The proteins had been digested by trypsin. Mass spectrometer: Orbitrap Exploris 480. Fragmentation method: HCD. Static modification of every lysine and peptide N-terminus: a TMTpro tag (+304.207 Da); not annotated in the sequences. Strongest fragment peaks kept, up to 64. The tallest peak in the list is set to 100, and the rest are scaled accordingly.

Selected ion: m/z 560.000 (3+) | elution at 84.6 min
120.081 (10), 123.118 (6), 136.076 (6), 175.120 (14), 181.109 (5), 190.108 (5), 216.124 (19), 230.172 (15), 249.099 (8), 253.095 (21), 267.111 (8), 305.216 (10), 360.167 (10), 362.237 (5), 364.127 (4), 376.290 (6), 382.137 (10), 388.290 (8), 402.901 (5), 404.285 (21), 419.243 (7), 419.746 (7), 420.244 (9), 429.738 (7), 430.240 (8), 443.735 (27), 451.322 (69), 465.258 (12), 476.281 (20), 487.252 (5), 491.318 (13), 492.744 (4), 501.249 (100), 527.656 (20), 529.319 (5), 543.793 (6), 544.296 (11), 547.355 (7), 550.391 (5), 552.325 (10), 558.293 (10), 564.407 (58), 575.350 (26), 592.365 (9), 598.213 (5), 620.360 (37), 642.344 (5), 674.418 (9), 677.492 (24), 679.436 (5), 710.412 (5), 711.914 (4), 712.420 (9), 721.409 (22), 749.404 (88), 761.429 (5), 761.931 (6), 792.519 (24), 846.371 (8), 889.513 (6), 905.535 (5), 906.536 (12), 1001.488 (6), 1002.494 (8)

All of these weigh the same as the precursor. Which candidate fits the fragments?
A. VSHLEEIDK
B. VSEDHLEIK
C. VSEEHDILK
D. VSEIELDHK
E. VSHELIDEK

Best fit: C
Compare the matched b and y ions: 4 for A, 5 for B, 11 for C, 4 for D and 3 for E.

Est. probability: 0.90
Peak labels:
m/z 249.10: int. EH-H2O
m/z 253.10: int. HD
m/z 267.11: int. EH
m/z 305.22: tag ion
m/z 364.13: int. EHD-H2O
m/z 376.29: a(1)
m/z 382.14: int. EHD
m/z 404.29: b(1)
m/z 443.74: b(5)(2+)
m/z 451.32: y(1)
m/z 491.32: b(2)
m/z 501.25: b(6)(2+)
m/z 564.41: y(2)
m/z 592.37: a(3)
m/z 620.36: b(3)
m/z 677.49: y(3)
m/z 721.41: a(4)
m/z 749.40: b(4)
m/z 792.52: y(4)
m/z 1001.49: b(6)